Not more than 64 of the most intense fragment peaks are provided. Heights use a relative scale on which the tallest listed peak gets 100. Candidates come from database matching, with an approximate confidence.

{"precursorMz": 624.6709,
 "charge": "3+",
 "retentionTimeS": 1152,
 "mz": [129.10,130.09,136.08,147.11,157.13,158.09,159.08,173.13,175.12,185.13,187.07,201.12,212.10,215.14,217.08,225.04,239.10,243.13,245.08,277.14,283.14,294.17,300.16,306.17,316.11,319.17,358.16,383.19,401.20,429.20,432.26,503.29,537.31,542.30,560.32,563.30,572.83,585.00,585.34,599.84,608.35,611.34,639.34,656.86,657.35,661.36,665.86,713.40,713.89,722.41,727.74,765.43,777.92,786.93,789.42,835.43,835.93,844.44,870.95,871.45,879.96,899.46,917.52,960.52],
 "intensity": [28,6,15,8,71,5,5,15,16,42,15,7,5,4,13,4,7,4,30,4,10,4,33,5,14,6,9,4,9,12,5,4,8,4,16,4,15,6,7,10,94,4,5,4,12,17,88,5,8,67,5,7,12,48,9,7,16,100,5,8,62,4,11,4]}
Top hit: LADELDAARKQTGALSGR (0.99)
Modifications: none | Molecular formula: C77H134N26O28 | Monoisotopic mass: 1870.9861 Da | Matched intensity: 87% | Backbone bonds with an ion: 16 of 17 | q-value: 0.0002 | Protein: Putative Outer membrane protein, OmpA/MotB family (NITMOv2_0198, A0A0K2G6R5) | Residues whose order the peaks leave open: S16-G17
Fragment assignments:
175.12 → y1+
319.17 → y3+
432.26 → y4+
503.29 → y5+
560.32 → y6+
661.36 → y7+
789.42 → y8+
917.52 → y9+
537.31 → y10++
572.83 → y11++
608.35 → y12++
665.86 → y13++
722.41 → y14++
786.93 → y15++
844.44 → y16++
563.30 → y16+++
879.96 → y17++
185.13 → b2+
300.16 → b3+
429.20 → b4+
158.09 → y1-NH3+
599.84 → y12-NH3++
656.86 → y13-H2O++
657.35 → y13-NH3++
713.40 → y14-H2O++
713.89 → y14-NH3++
777.92 → y15-H2O++
835.43 → y16-H2O++
835.93 → y16-NH3++
870.95 → y17-H2O++
871.45 → y17-NH3++
157.13 → a2+
401.20 → a4+
159.08 → int TG
173.13 → int LS-CO
187.07 → int AD
201.12 → int LS
215.14 → int EL-CO
217.08 → int DE-CO
243.13 → int EL
245.08 → int DE
316.11 → int ADE
358.16 → int DEL

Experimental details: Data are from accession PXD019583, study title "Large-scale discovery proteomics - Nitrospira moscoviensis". The sample was taken from Nitrospira moscoviensis. Conditions of this sample: strain: M-1; genome: NZ_CP011801.1; material: cells; medium: NOB mineral salts medium with nitrite; setting: membrane bioreactor, steady state; extract: membrane protein fraction (DDM solubilised). Digestion protease: trypsin. Spectra from Q Exactive.